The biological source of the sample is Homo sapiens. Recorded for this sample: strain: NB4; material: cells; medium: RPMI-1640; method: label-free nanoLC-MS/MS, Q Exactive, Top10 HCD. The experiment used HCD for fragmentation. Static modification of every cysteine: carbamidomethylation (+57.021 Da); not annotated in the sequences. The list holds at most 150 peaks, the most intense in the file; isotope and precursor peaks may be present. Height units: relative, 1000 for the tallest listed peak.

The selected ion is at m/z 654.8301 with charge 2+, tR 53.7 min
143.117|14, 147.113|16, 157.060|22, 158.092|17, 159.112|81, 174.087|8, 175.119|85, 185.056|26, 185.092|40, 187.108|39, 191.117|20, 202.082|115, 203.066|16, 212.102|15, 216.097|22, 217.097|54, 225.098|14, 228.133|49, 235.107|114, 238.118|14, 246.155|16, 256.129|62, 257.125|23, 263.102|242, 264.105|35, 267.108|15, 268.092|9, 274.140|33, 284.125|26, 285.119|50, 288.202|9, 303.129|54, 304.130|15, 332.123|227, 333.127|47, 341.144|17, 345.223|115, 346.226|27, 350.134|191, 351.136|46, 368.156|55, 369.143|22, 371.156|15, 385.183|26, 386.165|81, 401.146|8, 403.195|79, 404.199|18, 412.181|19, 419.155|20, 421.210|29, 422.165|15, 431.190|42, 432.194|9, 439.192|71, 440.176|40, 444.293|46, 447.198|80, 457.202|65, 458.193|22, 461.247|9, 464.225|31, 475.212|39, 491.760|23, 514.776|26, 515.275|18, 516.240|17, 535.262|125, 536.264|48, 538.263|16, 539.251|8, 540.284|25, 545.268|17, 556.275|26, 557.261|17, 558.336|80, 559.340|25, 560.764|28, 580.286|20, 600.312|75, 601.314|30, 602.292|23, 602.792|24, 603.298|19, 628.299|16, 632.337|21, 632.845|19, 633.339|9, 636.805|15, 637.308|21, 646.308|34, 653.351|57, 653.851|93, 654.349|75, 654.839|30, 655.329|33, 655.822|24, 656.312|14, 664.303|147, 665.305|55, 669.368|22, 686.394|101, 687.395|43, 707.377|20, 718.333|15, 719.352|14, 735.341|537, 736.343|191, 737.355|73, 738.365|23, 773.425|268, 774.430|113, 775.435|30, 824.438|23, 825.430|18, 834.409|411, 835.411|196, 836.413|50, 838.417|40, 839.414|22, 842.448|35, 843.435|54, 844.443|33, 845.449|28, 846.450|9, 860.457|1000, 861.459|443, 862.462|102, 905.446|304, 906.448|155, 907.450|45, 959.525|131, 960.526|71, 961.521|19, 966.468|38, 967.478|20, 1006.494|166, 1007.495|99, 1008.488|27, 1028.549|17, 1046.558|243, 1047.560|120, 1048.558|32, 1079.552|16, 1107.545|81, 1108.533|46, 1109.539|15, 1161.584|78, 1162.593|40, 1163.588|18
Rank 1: FDSVSSQNVGLR
Estimated probability: 99%
PTMs: none
Precursor mass error: -1.0 ppm
Source protein: Importin-5 (IPO5, O00410)
Location: 137-148
Species: Homo sapiens
Identified fragments:
| m/z | ion |
|---|---|
| 175.12 | y1+ |
| 288.20 | y2+ |
| 345.22 | y3+ |
| 444.29 | y4+ |
| 558.34 | y5+ |
| 686.39 | y6+ |
| 773.43 | y7+ |
| 860.46 | y8+ |
| 959.53 | y9+ |
| 1046.56 | y10+ |
| 1161.58 | y11+ |
| 263.10 | b2+ |
| 350.13 | b3+ |
| 158.09 | y1-NH3+ |
| 669.37 | y6-NH3+ |
| 842.45 | y8-H2O+ |
| 843.44 | y8-NH3+ |
| 1028.55 | y10-H2O+ |
| 514.78 | y10-H2O++ |
| 332.12 | b3-H2O+ |
| 431.19 | b4-H2O+ |
| 235.11 | a2+ |
| 159.11 | int. SV-CO |
| 185.06 | int. DS-H2O |
| 187.11 | int. SV |
| 203.07 | int. DS |
| 216.10 | int. SQ |
| 256.13 | int. SVS-H2O |
| 274.14 | int. SVS |
| 285.12 | int. SSQ-H2O |
| 303.13 | int. SSQ |
| 264.11 | b2+ isotope |
| 304.13 | int. SSQ isotope |
| 333.13 | b3-H2O+ isotope |
| 346.23 | y3+ isotope |
| 351.14 | b3+ isotope |
| 432.19 | b4-H2O+ isotope |
| 515.28 | y10-H2O++ isotope |
| 559.34 | y5+ isotope |
| 687.40 | y6+ isotope |
| 774.43 | y7+ isotope |
| 775.44 | y7+ 2nd isotope |
| 844.44 | y8-NH3+ isotope |
| 845.45 | y8-NH3+ 2nd isotope |
| 846.45 | y8-NH3+ 3rd isotope |
| 861.46 | y8+ isotope |
| 862.46 | y8+ 2nd isotope |
| 960.53 | y9+ isotope |
| 961.52 | y9+ 2nd isotope |
| 1047.56 | y10+ isotope |
| 1048.56 | y10+ 2nd isotope |
| 1162.59 | y11+ isotope |
| 1163.59 | y11+ 2nd isotope |